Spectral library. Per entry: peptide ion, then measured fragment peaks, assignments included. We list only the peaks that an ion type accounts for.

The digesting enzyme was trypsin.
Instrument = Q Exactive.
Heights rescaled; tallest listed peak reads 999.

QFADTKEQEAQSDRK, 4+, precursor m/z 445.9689
101.0699 230 a1
102.0557 295 E immonium
120.0816 999 F immonium
129.1029 728 y1-H2O
147.1129 42 y1
248.1409 84 a2
258.1276 112 b2-H2O
259.1081 58 b2-NH3
286.1864 71 y2-NH3
303.2148 376 y2
329.1621 101 b3-H2O
408.2006 46 y7-H2O^2
418.2408 61 y3
444.1888 247 b4-H2O
487.2577 70 y4-H2O
505.2789 495 y4
545.2441 76 b5-H2O
616.3066 391 y5-NH3
633.3333 309 y5
704.3693 184 y6
833.4102 114 y7
1072.5049 84 y9-H2O
1090.5049 106 y9
1218.6045 49 y10
Posterior probability: 0.99

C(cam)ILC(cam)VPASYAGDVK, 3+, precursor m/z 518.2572
101.0714 62 AG-CO internal
129.0665 63 AG internal
129.1025 369 y1-H2O
130.0868 174 y1-NH3
133.0435 256 a1
136.0760 579 Y immonium
141.1024 218 PA-CO internal
147.1131 307 y1
169.0975 188 PA internal
207.1140 82 YA-CO internal
223.1083 256 SY-CO internal
235.1085 73 YA internal
238.1197 76 PAS-H2O internal
244.0933 236 AGD internal
246.1277 999 a2
246.1815 444 y2
251.1032 133 SY internal
256.1302 122 PAS internal
274.1226 905 b2
304.1309 62 ASY-H2O internal
322.1409 58 ASY internal
373.1896 88 LC(cam)V internal
387.2057 437 b3
407.1569 94 YAGD internal
418.2296 135 y4
489.2687 290 y5
547.2388 236 b4
646.3047 135 b5
652.3311 141 y6
739.3649 333 y7
810.3967 178 y8
907.4561 173 y9
Posterior probability: 0.99

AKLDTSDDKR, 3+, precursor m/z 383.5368
143.5976 96 y2-NH3^2
175.1193 444 y1
183.1128 194 b2-NH3
189.0870 101 TS internal
201.1239 154 LD-CO internal
229.1184 221 LD internal
303.2142 999 y2
310.6543 118 y5^2
361.1774 59 y6^2
418.2420 240 y3
533.2729 117 y4
620.3036 371 y5
721.3423 335 y6
836.3751 552 y7
Posterior probability: 0.98